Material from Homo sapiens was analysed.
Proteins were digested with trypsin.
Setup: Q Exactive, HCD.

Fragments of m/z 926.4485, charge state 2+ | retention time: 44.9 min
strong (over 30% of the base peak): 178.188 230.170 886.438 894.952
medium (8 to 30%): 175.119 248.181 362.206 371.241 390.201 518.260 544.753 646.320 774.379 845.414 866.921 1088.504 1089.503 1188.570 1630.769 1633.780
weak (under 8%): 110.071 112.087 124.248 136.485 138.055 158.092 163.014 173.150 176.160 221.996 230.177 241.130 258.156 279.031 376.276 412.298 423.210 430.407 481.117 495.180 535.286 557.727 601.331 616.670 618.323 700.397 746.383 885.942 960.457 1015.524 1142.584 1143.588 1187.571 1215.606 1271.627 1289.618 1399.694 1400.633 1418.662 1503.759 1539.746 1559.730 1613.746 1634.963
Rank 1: [TMT6plex]-C[Carbamidomethyl]QQQANEVTEIM[Oxidation]R
Conf.: firm
Modified residues: a TMT 6/10/11-plex tag on the N-terminus, carbamidomethylation on C1 and oxidation on M12
Monoisotopic mass: 1850.8818 Da
Mass error: +0.4 ppm
Intensity explained: 35%
Backbone bonds with an ion: 8 of 12
Interpreted peaks:
112.087  R-17 immonium
158.092  y1-17
175.119  y1
230.170  whole tag
258.156  y2-64
362.206  a1
371.241  y3-64
390.201  b1
518.260  b2
601.331  y5-64
618.323  a3
646.320  b3
700.397  y6-64
746.383  y6-18
774.379  b4
845.414  b5
1088.504  b7
1142.584  y10-64
1143.588  y10-64 isotope
1187.571  b8
1188.570  y10-18
1400.633  b10-17